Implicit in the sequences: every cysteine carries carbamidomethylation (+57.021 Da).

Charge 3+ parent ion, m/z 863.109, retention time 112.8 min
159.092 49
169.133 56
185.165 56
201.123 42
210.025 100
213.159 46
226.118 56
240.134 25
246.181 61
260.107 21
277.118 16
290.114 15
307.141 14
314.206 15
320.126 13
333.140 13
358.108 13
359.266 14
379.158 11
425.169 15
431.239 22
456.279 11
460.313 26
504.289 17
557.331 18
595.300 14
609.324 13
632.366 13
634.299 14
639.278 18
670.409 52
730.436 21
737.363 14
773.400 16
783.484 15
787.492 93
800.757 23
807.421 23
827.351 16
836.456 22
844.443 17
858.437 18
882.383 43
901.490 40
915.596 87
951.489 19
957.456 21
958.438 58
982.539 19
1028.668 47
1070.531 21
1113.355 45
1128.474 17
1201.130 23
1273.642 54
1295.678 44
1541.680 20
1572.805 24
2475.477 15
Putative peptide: STGSYEKEMDGSSSLIKDIVTLVK
Conf.: probable, 90%
Lower-ranked matches: none close
Modified residues: none
Calculated monoisotopic mass: 2586.3098 Da
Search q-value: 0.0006
Measured neutral mass: 2586.305 Da
Ion assignments: 246.181 [y2 +VK], 359.266 [y3 +L], 460.313 [y4 +T], 787.492 [y7 +DIV], 915.596 [y8 +K], 1028.668 [y9 +I], 730.436 [y14^2], 333.140 [b4], 882.383 [b8], 958.438 [b18^2], 314.206 [internal SLI], 456.279 [internal KDIV]

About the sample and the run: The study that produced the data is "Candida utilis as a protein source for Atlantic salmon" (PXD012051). In terms of species, the sample is from Salmo salar. Conditions of this sample: material: blood plasma. Protease used: trypsin. Run on Q Exactive.